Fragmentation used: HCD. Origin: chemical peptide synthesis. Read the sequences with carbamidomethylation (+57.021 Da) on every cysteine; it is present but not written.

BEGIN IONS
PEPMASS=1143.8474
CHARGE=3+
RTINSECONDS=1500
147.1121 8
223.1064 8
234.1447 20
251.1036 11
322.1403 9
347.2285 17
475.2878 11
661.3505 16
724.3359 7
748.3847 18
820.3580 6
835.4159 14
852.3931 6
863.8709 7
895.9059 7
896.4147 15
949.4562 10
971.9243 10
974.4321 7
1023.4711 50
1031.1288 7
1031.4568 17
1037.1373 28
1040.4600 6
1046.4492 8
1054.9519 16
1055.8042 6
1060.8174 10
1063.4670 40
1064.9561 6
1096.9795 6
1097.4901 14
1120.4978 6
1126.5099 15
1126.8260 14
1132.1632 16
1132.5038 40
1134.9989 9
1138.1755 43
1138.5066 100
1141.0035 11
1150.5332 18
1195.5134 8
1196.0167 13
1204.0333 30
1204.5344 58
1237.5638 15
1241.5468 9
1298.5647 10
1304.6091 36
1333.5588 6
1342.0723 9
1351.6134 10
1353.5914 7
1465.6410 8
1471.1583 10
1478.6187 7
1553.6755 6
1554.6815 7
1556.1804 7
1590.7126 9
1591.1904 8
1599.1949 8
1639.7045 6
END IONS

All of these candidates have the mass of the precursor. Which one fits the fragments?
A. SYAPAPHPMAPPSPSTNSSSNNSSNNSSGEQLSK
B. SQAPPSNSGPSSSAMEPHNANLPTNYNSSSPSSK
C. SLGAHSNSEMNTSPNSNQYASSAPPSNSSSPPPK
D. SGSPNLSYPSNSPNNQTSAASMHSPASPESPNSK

A

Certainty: 0.99
Ion assignments: {"y1": 147.1121, "y2": 234.1447, "y3": 347.2285, "y4": 475.2878, "y6": 661.3505, "y7": 748.3847, "y8": 835.4159, "y9": 949.4562, "y11": 1150.5332, "y12": 1237.5638, "y13": 1351.6134, "y14": 1465.6410, "y16": 1639.7045, "y16^2+": 820.3580, "y17^2+": 863.8709, "y21^2+": 1063.4670, "y24^2+": 1204.0333, "y27^2+": 1353.5914, "y31^2+": 1554.6815, "b2": 251.1036, "b3": 322.1403, "b7": 724.3359, "b10": 1023.4711, "b13": 1304.6091, "b17^2+": 852.3931, "b18^2+": 895.9059, "b22^2+": 1096.9795, "y11-18": 1132.5038, "y21-17^2+": 1054.9519, "y24-17^2+": 1195.5134, "b20-17^2+": 974.4321, "b21-17^2+": 1031.4568, "a2": 223.1064, "prec-17^3+": 1138.1755, "b18^2+ 13C": 896.4147, "b22^2+ 13C": 1097.4901, "prec-17^3+ 13C": 1138.5066, "y24-17^2+ 13C": 1196.0167, "y24^2+ 13C": 1204.5344}